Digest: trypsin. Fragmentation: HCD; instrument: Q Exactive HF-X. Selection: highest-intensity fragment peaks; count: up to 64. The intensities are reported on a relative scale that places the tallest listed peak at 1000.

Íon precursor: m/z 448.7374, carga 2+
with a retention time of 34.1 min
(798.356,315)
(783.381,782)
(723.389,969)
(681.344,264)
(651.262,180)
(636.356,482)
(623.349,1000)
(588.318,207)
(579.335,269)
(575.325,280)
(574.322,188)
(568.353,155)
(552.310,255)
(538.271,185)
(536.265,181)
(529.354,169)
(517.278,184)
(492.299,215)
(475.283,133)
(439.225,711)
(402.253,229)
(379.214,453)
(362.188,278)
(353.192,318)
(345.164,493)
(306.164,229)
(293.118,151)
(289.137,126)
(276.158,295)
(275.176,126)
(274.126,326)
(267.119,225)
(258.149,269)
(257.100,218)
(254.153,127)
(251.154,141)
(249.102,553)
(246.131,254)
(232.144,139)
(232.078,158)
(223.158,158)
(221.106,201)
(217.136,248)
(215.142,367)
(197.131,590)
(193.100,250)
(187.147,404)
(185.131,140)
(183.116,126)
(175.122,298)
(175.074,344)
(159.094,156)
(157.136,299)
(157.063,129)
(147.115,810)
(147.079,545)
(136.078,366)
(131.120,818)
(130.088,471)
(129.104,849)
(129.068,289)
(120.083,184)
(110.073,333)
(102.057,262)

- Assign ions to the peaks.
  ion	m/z
imm E	102.057
y1-H2O	129.104
y1-NH3	130.088
imm Y	136.078
y1	147.115
a2	246.131
y2-H2O	258.149
b2	274.126
y2	276.158
b3	345.164
y3	439.225
y4	552.310
y5	623.349
y6	783.381

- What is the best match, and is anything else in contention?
  LC[+57.0215]AIYEK
Certainty: 99%
Runners-up: none

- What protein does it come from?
  Uncharacterized protein (BTBSAS_10177, A0A1D2LF27, Brochothrix thermosphacta), residues 42 to 48.